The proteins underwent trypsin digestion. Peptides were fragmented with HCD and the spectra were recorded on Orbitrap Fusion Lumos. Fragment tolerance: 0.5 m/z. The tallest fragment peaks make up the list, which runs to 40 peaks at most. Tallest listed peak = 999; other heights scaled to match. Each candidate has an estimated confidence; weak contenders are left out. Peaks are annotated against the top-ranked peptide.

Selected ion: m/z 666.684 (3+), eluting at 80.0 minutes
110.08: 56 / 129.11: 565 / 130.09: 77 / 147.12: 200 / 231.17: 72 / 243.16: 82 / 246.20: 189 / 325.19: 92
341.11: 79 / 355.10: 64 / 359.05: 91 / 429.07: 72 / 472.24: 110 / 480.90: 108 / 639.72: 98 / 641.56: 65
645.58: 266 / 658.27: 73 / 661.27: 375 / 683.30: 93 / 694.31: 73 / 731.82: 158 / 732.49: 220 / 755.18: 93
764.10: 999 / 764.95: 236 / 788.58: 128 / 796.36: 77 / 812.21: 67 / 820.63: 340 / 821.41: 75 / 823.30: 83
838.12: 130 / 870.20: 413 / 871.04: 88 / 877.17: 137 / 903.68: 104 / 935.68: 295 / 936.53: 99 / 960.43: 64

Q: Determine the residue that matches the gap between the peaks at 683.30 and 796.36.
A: The match is leucine or isoleucine (L/I): gap 113.06, residue mass 113.08.

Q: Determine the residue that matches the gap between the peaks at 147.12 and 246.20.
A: Gap of 99.08 observed, consistent with residue mass 99.07 for valine (V).

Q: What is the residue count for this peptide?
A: Residue count: 17.

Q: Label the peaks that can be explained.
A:
ion	m/z
immonium H	110.08
y1-H2O	129.11
y1	147.12
b2-NH3	243.16
y2	246.20
b3-H2O	341.11
b3	359.05
y4-NH3	429.07
b4	472.24
y8++	480.90
y11++	658.27
b6	683.30
y6	694.31
y13++	764.10
b7	796.36
y14++	820.63
y7	823.30
y15++	870.20
b15++	877.17
y16++	935.68
y8	960.43

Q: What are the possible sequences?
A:
#1 KMVLPNLLEHETM[Oxidation]AEVK	firm, 99%